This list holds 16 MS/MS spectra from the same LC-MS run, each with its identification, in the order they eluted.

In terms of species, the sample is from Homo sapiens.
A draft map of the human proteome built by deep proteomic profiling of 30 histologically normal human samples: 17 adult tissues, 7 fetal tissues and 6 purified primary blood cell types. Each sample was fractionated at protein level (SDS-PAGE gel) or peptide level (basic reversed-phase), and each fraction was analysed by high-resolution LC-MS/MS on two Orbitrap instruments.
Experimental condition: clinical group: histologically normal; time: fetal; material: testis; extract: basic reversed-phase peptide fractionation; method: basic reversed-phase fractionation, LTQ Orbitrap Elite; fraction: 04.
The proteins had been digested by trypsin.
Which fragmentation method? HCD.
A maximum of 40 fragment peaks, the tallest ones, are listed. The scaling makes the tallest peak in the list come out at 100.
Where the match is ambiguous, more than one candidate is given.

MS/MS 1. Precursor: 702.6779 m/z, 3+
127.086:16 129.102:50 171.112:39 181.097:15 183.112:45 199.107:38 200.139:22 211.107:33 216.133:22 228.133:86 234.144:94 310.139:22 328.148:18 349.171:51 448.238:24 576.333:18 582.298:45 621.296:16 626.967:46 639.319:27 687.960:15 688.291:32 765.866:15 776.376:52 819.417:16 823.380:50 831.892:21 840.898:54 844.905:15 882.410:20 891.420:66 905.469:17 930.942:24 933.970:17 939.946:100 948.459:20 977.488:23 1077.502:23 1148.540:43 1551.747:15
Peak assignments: y17++ = 939.946, y2 = 234.144, b2 = 228.133, y16++ = 891.420, y15++ = 840.898, y14++ = 776.376, y3 = 349.171, y1-H2O = 129.102, y17+++ = 626.967, y10 = 1148.540, int PT-CO = 171.112, int PT = 199.107, b2-NH3 = 211.107, y17-H2O++ = 930.942, y4 = 448.238, y9 = 1077.502, a2 = 200.139, y2-H2O = 216.133, int PTE-H2O = 310.139, y15-H2O++ = 831.892, y8 = 948.459, y16-H2O++ = 882.410, int PTE = 328.148, y5 = 576.333, y7 = 819.417, int PT-H2O = 181.097, y14 = 1551.747
Putative peptide: INPTESTSKAEENEKVDSK 0.99
Molecular formula: C86H144N24O37
Taxon: Homo sapiens
Measured neutral mass: 2105.012 Da

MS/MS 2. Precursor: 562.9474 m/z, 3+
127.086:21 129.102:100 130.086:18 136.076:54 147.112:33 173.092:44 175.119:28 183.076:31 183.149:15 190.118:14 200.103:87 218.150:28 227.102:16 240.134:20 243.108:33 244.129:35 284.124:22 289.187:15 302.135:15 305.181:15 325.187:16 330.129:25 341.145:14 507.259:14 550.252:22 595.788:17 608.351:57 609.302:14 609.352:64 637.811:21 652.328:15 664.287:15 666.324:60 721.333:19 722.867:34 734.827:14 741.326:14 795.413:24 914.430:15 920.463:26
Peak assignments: y1-H2O = 129.102, y14++ = 666.324, int TAA = 244.129, y15++ = 722.867, b2 = 243.108, y1 = 147.112, y2 = 218.150, y9 = 920.463, int GPE = 284.124, y13++ = 637.811, y7 = 721.333, y1-NH3 = 130.086, int LGGP = 325.187, y3 = 289.187, int ETA = 302.135, y12++ = 609.302, int GGPE = 341.145
Putative peptide: (+43.01)-AQLGGPEAAKSDETAAK 0.99
Molecular formula: C69H115N21O28
Taxon: Homo sapiens
Measured neutral mass: 1685.820 Da

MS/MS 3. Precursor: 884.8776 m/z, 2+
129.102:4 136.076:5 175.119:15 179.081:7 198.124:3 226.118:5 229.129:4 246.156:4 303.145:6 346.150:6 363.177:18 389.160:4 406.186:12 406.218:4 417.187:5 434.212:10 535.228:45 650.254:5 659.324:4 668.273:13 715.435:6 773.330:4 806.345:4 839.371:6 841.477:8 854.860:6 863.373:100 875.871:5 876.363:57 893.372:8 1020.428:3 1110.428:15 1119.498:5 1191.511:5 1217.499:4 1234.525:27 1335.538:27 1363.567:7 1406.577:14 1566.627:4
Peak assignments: y4 = 535.228, y12 = 1335.538, b11 = 1234.525, b2 = 363.177, y1 = 175.119, y10 = 1110.428, y13 = 1406.577, y12++ = 668.273, y3 = 406.186, b3 = 434.212, y8 = 893.372, b12 = 1363.567, a1 = 179.081, b2-NH3 = 346.150, b10 = 1119.498, y5 = 650.254, prec-H2O++ = 875.871, immonium Y = 136.076, int PQ = 226.118, b3-NH3 = 417.187, b5 = 659.324, a3 = 406.218, y2-NH3 = 229.129, y3-NH3 = 389.160, b11-NH3 = 1217.499, y2 = 246.156, y14-NH3++ = 773.330, y7 = 806.345, b9 = 1020.428, int PQ-CO = 198.124
Putative peptide: (+43.01)-YRAPQGC(+57.02)SGVDEC(+57.02)AR 0.99
Molecular formula: C69H109N25O26S2
Taxon: Homo sapiens
Measured neutral mass: 1767.741 Da

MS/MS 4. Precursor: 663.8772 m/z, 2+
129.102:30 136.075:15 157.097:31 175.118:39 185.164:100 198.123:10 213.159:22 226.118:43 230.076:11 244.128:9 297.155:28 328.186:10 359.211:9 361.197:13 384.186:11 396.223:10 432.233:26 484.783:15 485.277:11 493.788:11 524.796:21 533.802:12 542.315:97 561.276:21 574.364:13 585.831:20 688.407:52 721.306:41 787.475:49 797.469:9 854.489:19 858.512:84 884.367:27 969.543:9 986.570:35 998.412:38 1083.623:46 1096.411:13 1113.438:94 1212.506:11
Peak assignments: y10++ = 542.315, y8 = 858.512, y6 = 688.407, y7 = 787.475, y10 = 1083.623, b2-H2O = 226.118, y1 = 175.118, y9 = 986.570, b1 = 157.097, a1 = 129.102, int PQA = 297.155, y11++ = 585.831, y9-H2O++ = 484.783, y5 = 574.364, y10-NH3++ = 533.802, int SPQA = 384.186, y9++ = 493.788, y9-NH3++ = 485.277, int PQAV = 396.223, y9-NH3 = 969.543, b2 = 244.128
Putative peptide: (+43.01)-LSPQAVNSIAKR 0.99
Molecular formula: C56H99N19O18
Taxon: Homo sapiens
Measured neutral mass: 1325.740 Da
Probable second peptide in the scan: LVDNYC(+57.02)EAWR [z=2] - b2 = 213.159, b3 = 328.186, y2 = 361.197, y3 = 432.233, y4 = 561.276, y5 = 721.306, y6 = 884.367, y7 = 998.412, y8 = 1113.438, y9 = 1212.506

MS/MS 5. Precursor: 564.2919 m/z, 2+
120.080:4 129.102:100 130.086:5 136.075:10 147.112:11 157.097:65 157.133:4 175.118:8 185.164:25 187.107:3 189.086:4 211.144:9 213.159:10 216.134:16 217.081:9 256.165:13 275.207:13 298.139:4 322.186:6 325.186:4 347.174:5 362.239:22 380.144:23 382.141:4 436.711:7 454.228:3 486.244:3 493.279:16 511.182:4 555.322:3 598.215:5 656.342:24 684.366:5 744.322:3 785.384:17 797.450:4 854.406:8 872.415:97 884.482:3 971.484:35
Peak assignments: a1 = 129.102, y7 = 872.415, b1 = 157.097, y8 = 971.484, y5 = 656.342, int SEY = 380.144, y3 = 362.239, y6 = 785.384, int SK = 216.134, y4 = 493.279, y2 = 275.207, b2 = 256.165, y1 = 147.112, immonium Y = 136.075, int SE = 217.081, y7-H2O = 854.406, y7++ = 436.711, y1-NH3 = 130.086, int MSK = 347.174, int SEYM = 511.182, int SE-CO = 189.086, b3-H2O = 325.186, int YMS = 382.141, b4-H2O = 454.228, y8++ = 486.244, int VS = 187.107
Putative peptide: (+43.01)-LVSEYMSKK 0.99
Molecular formula: C49H82N12O16S
Taxon: Homo sapiens
Measured neutral mass: 1126.569 Da

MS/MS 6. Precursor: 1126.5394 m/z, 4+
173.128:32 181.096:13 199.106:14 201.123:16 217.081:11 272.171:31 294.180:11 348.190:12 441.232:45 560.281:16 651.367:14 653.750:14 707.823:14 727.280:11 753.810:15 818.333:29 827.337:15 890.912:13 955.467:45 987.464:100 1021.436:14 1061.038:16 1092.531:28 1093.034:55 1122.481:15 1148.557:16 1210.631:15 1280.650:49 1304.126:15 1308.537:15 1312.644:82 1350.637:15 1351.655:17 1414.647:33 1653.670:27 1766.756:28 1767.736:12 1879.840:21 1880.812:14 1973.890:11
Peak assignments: y17++ = 987.464, y23++ = 1312.644, y19++ 13C = 1093.034, y23-CH4SO++ = 1280.650, int PTLE = 441.232, y17-CH4SO++ = 955.467, y12 = 1414.647, a2 = 173.128, y2 = 272.171, b15-H2O++ = 818.333, y19++ = 1092.531, b16 = 1766.756, b15 = 1653.670, b17 = 1879.840, b2 = 201.123, int PPHEV = 560.281, b14-H2O++ = 753.810, b12 = 1308.537, y23-NH3++ = 1304.126, b15++ = 827.337, b10 = 1122.481, int PT = 199.106, b9 = 1021.436, int PTLEPL = 651.367, y12++ = 707.823, int PT-H2O = 181.096, b3 = 348.190, int ES = 217.081
Putative peptide: SLFGDDEKETGEESEIIPTLEPLPPHEVPGHQSVFM(+15.99)NEPR 0.90
Molecular formula: C197H300N50O69S
Taxon: Homo sapiens
Measured neutral mass: 4502.128 Da

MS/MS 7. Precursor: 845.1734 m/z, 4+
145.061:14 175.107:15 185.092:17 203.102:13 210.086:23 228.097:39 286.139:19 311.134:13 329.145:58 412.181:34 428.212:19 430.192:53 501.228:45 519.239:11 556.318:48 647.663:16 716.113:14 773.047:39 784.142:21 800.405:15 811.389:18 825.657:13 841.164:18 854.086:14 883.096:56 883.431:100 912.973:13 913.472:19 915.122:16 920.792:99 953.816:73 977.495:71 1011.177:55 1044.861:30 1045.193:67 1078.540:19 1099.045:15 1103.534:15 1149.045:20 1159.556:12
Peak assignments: y22+++ 13C = 883.431, y23+++ = 920.792, y24+++ = 953.816, y25+++ = 977.495, y27+++ 13C = 1045.193, b3-H2O = 329.145, y22+++ = 883.096, y26+++ = 1011.177, b4-H2O = 430.192, y5 = 556.318, b5-H2O = 501.228, y19+++ = 773.047, b2-H2O = 228.097, y27+++ = 1044.861, y28+++ = 1078.540, y15++ 13C = 913.472, y20+++ = 811.389, int TT-H2O = 185.092, int TT-CO = 175.107, y21+++ = 854.086, b1 = 145.061, int TT = 203.102, y15++ = 912.973, b5 = 519.239
Putative peptide: (+43.01)-TTTTAVISKDFTEDRIWLNGREEDVGQPR 0.90
Molecular formula: C144H229N43O51
Taxon: Homo sapiens
Measured neutral mass: 3376.664 Da

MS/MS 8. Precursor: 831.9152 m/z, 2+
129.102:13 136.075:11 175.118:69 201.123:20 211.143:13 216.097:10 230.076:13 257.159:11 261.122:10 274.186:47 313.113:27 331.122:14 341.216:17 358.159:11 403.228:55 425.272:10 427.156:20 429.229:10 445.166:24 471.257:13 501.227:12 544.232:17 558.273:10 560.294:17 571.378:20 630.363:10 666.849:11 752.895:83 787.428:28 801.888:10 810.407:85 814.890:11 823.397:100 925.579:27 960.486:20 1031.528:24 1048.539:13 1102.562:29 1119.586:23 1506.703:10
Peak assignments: prec-NH3++ = 823.397, y14++ = 752.895, y1 = 175.118, y10-NH3 = 1102.562, b3-H2O = 313.113, y9-NH3 = 1031.528, b4 = 445.166, y10 = 1119.586, y8-NH3 = 960.486, b4-H2O = 427.156, b5 = 544.232, y10++ = 560.294, b3 = 331.122, b2 = 230.076, y9 = 1048.539, y12++ = 666.849, int TN = 216.097, y5 = 630.363
Putative peptide: (+43.01)-DATNVAAAFEEAVRR 0.98
Molecular formula: C69H111N23O25
Taxon: Homo sapiens
Measured neutral mass: 1661.816 Da

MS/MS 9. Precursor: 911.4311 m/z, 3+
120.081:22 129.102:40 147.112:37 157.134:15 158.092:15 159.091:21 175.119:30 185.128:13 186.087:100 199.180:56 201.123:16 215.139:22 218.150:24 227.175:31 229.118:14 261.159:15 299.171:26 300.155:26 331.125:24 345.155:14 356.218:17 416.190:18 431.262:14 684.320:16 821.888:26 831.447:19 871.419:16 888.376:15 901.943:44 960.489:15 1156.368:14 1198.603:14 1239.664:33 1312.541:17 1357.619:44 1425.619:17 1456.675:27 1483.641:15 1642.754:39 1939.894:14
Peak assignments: b2 = 186.087, y12 = 1357.619, y1-H2O = 129.102, y14 = 1642.754, y1 = 147.112, y13 = 1456.675, b3 = 299.171, int ALD = 300.155, y14++ = 821.888, y2 = 218.150, int DSGA = 331.125, immonium F = 120.081, immonium W = 159.091, y15++ = 871.419, y2-NH3 = 201.123, a2 = 158.092, int AL-CO = 157.134, y17-NH3 = 1939.894, int LD = 229.118, y4 = 431.262, int AL = 185.128
Putative peptide: (+43.01)-AALDSGAFQSVWVSTDHDEIENVAK 0.90
Molecular formula: C118H178N32O43
Taxon: Homo sapiens
Measured neutral mass: 2731.271 Da

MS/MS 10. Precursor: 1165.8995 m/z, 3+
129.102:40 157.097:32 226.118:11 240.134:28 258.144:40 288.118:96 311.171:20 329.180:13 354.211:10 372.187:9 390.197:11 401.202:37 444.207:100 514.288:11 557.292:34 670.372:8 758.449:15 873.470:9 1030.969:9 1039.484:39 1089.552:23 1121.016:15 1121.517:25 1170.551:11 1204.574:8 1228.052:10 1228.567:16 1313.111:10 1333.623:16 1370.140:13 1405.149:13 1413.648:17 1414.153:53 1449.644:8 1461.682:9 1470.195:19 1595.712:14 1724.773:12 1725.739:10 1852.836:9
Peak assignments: b4 = 444.207, int TAD = 288.118, y24++ 13C = 1414.153, a1 = 129.102, b2 = 258.144, y17++ = 1039.484, int TADL = 401.202, b5 = 557.292, b1 = 157.097, b2-H2O = 240.134, y18++ 13C = 1121.517, y9 = 1089.552, b3-H2O = 311.171, y25++ = 1470.195, y24++ = 1413.648, y11 = 1333.623, y18++ = 1121.016, y6 = 758.449, y13 = 1595.712, y23++ = 1370.140, b3 = 329.180, y24-NH3++ = 1405.149, y14 = 1724.773, y3 = 390.197, int PQ = 226.118, y19++ = 1170.551, y22++ = 1313.111, int PQK = 354.211, y20++ = 1228.052, y15 = 1852.836, y7 = 873.470, y17-NH3++ = 1030.969, y25-NH3++ = 1461.682, y3-H2O = 372.187, y10 = 1204.574, b6 = 670.372
Putative peptide: (+43.01)-ITADLLSNGIDVYPQKEFDEDSEDRLVNEK 0.99
Molecular formula: C150H235N39O57
Taxon: Homo sapiens
Measured neutral mass: 3494.677 Da

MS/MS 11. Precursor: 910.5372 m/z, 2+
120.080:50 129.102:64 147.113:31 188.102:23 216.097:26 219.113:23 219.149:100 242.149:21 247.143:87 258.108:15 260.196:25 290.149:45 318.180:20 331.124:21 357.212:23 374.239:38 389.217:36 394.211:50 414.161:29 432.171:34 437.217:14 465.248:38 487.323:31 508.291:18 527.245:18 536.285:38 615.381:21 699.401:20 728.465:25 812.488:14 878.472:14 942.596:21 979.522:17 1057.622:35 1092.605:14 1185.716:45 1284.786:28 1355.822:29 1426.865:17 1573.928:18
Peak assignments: a2 = 219.149, b2 = 247.143, y1-H2O = 129.102, b3 = 394.211, immonium F = 120.080, y10 = 1185.716, int FAA = 290.149, y3 = 374.239, b4 = 465.248, b5 = 536.285, int VFAA = 389.217, y9 = 1057.622, y4 = 487.323, y1 = 147.113, y12 = 1355.822, y11 = 1284.786, y2 = 260.196, y6 = 728.465, int FA = 219.113, y3-NH3 = 357.212, y8 = 942.596, y5 = 615.381, int LQ = 242.149, int VFA = 318.180, a5 = 508.291, y14 = 1573.928, b9 = 979.522, y13 = 1426.865, b10 = 1092.605, b8 = 878.472
Putative peptide: FVFAAVKDTILQLNLK 0.99
Molecular formula: C87H142N20O22
Measured neutral mass: 1819.060 Da

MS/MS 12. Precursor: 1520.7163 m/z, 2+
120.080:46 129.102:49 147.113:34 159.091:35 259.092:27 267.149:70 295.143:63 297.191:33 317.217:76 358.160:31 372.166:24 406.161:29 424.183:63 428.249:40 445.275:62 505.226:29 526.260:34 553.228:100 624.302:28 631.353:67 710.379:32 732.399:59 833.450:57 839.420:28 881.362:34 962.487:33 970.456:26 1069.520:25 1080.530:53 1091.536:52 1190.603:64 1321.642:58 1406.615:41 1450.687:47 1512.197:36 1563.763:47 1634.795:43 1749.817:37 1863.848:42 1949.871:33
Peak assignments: b4 = 553.228, y3 = 317.217, a2 = 267.149, y5 = 631.353, y10 = 1190.603, b2 = 295.143, b3 = 424.183, y4 = 445.275, y6 = 732.399, y11 = 1321.642, y7 = 833.450, y19++ = 1080.530, y9 = 1091.536, y1-H2O = 129.102, y12 = 1450.687, y13 = 1563.763, immonium F = 120.080, y14 = 1634.795, y16 = 1863.848, b12 = 1406.615, y4-NH3 = 428.249, y15 = 1749.817, prec-NH3++ = 1512.197, immonium W = 159.091, int PAKND = 526.260, y1 = 147.113, b7 = 881.362, y8 = 962.487, b17 = 1949.871, int PAK = 297.191, int EEV = 358.160, int FEEV = 505.226, int FEE = 406.161, int EE = 259.092, int WQG = 372.166
Putative peptide: FFEEVNDPAKNDALEMVEETTWQGLK 0.99
Molecular formula: C135H202N32O46S
Taxon: Homo sapiens
Measured neutral mass: 3039.418 Da

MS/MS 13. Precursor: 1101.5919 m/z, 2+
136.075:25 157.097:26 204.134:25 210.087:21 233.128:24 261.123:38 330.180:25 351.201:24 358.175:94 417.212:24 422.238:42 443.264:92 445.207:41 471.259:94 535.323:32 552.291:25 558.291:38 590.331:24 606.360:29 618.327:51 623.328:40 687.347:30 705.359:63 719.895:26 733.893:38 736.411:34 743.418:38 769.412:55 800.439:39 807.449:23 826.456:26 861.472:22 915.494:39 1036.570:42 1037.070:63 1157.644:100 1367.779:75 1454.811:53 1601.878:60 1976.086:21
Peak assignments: y11 = 1157.644, int PPYI = 471.259, int PPY = 358.175, y13 = 1367.779, y19++ 13C = 1037.070, int PPYIFS = 705.359, y15 = 1601.878, y14 = 1454.811, int PPYIF = 618.327, y4 = 422.238, y19++ = 1036.570, int PFLGHA = 623.328, y8 = 800.439, y7 = 743.418, y5 = 535.323, y6 = 606.360, immonium Y = 136.075, y2 = 204.134, int PFLGH = 552.291, y3 = 351.201, b2-H2O = 210.087
Putative peptide: (+43.01)-SPPYIFSPIPFLGHAIAFGK 0.99
Molecular formula: C109H156N24O25
Taxon: Homo sapiens
Measured neutral mass: 2201.169 Da

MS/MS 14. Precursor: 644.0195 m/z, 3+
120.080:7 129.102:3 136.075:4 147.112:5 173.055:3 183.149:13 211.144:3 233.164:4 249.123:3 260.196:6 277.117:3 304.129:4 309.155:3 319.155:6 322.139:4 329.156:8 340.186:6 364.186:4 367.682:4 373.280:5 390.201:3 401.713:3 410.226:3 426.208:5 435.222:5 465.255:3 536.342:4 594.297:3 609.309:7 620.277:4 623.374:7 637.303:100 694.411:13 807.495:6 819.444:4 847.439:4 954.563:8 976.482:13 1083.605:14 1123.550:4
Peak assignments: b5 = 637.303, y9 = 1083.605, int PI-CO = 183.149, y6 = 694.411, b8 = 976.482, y8 = 954.563, b2 = 329.156, a5 = 609.309, immonium F = 120.080, y5 = 623.374, y2 = 260.196, b5++ = 319.155, int PIE = 340.186, y7 = 807.495, b3 = 426.208, y3 = 373.280, y1 = 147.112, int LASY = 435.222, b5-NH3 = 620.277, b6++ = 367.682, a7 = 819.444, int SYL = 364.186, int ASY = 322.139, b7 = 847.439, y4 = 536.342, int ASY-H2O = 304.129, b9 = 1123.550, immonium Y = 136.075, int RPPN = 465.255, int PPN = 309.155, b1 = 173.055, int PI = 211.144, int EF = 277.117, int EF-CO = 249.123, y1-H2O = 129.102, int IEF = 390.201
Putative peptide: (+43.01)-ERPPNPIEFLASYLLK 0.99
Molecular formula: C90H140N22O25
Taxon: Homo sapiens
Measured neutral mass: 1929.037 Da

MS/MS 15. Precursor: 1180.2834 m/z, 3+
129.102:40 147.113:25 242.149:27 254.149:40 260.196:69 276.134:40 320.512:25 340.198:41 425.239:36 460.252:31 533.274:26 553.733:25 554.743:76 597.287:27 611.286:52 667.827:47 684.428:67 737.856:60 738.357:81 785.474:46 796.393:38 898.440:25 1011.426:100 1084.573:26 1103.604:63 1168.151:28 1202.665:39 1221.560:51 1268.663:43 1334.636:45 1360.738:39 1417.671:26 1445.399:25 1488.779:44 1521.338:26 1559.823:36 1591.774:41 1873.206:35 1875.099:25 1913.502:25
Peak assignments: b9 = 1011.426, b14-NH3++ = 738.357, b10++ = 554.743, y2 = 260.196, y6 = 684.428, y10 = 1103.604, b14-H2O++ = 737.856, b11++ = 611.286, b11 = 1221.560, b12++ = 667.827, y7 = 785.474, b12 = 1334.636, b15 = 1591.774, int PNK = 340.198, int FGA = 276.134, y1-H2O = 129.102, y13 = 1360.738, y11 = 1202.665, b15++ = 796.393, int PLDV = 425.239, y16 = 1559.823, int GAI = 242.149, b13-H2O = 1417.671, b17++ = 898.440, y1 = 147.113
Putative peptide: (+43.01)-GDNPNKPMNPLITGVFGAIAGAASVFGNTPLDVIK 0.90
Molecular formula: C158H252N42O48S
Taxon: Homo sapiens
Measured neutral mass: 3537.828 Da

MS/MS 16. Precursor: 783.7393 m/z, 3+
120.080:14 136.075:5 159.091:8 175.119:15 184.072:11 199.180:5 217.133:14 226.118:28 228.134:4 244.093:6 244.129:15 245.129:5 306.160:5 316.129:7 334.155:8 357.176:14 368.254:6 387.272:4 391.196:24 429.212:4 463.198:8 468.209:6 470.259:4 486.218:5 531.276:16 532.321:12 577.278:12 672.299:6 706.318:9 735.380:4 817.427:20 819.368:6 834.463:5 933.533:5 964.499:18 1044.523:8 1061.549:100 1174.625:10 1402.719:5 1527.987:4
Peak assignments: y9 = 1061.549, b2-H2O = 226.118, b3 = 391.196, y7 = 817.427, y8 = 964.499, y9++ = 531.276, b2 = 244.129, y1 = 175.119, int PF-CO = 217.133, int LQD = 357.176, immonium F = 120.080, y4 = 532.321, b4 = 577.278, y10 = 1174.625, b5 = 706.318, int FW = 334.155, int FWE = 463.198, y9-NH3 = 1044.523, immonium W = 159.091, int WE = 316.129, int QD = 244.093, int ELQD = 486.218, int FW-CO = 306.160, int PF = 245.129, int LQDI = 470.259, int WEL = 429.212
Putative peptide: (+43.01)-SIFWELQDIIPFGNNPIFR 0.99
Molecular formula: C112H161N27O29
Taxon: Homo sapiens
Measured neutral mass: 2348.196 Da